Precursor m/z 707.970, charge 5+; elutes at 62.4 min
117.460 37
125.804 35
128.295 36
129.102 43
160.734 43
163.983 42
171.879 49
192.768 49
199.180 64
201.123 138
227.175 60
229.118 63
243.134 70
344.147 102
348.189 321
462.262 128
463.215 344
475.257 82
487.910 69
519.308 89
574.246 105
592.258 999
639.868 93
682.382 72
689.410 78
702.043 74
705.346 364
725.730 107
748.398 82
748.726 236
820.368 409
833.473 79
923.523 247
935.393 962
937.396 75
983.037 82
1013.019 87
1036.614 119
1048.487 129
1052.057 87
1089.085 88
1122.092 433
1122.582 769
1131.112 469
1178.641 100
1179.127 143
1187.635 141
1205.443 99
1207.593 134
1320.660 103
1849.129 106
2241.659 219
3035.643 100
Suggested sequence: VPEDKLQIIIEVTEMLHNASLLIDDIEDNSK at M+1
Estimated confidence: 0.90
Molecular formula: C154H256N38O54S
Intensity explained: 76%
Protein: Geranylgeranyl pyrophosphate synthase (GGPS1, O95749)
Organism: Homo sapiens
Precursor neutral mass: 3534.814 Da (M+1 peak)
Residues whose order the peaks leave open: V1-L6, Q7-I8, I10-E11, T13-N18, A19-S20, N29-K31
Peak annotations:
  129.102 y1-H2O
  199.180 int. II-CO
  201.123 int. VT
  227.175 int. II
  229.118 int. EV
  243.134 int. IE
  344.147 int. IDD
  348.189 y3
  462.262 b8 2+
  463.215 y4
  574.246 y5-H2O
  592.258 y5
  639.868 b11 2+
  682.382 b6
  689.410 b12 2+
  705.346 y6
  820.368 y7
  923.523 b8
  935.393 y8
  1036.614 b9
  1048.487 y9
  1052.057 b18 2+
  1122.092 b20-H2O 2+
  1122.582 b20-NH3 2+
  1131.112 b20 2+
  1178.641 b21-H2O 2+
  1179.127 b21-NH3 2+
  1187.635 b21 2+

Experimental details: The sample was taken from Homo sapiens. The digesting enzyme was trypsin. Fragmentation method: HCD.